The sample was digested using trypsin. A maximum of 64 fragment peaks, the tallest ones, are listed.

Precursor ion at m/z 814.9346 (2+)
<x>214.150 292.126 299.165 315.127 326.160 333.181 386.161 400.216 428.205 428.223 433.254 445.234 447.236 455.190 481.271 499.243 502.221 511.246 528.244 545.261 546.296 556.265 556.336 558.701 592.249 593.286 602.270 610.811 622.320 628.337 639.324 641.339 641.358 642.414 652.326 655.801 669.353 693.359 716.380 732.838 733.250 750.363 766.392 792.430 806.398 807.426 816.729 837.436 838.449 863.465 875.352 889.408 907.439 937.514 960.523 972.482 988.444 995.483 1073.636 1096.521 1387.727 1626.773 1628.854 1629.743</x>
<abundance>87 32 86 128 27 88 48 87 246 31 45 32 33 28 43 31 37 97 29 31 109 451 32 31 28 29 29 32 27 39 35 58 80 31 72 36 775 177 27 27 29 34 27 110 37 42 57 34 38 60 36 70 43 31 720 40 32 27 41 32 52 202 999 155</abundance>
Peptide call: (cam)-IAGEQLPAVFNVSAR [moderate, 75%]
Neutral mass: 1627.855 Da
Peaks accounted for:
  333.18 y3
  546.30 y5
  693.36 y6
  792.43 y7
  863.47 y8
  960.52 y9
  1387.73 y13
  299.17 b3
  428.21 b4
  556.27 b5
  669.35 b6
  766.39 b7
  837.44 b8
  652.33 b6-NH3
  214.15 a2
  400.22 a4
  641.36 a6
  1628.85 precursor
  315.13 GEQ internal
  386.16 AGEQ internal
  628.34 PAVFNV internal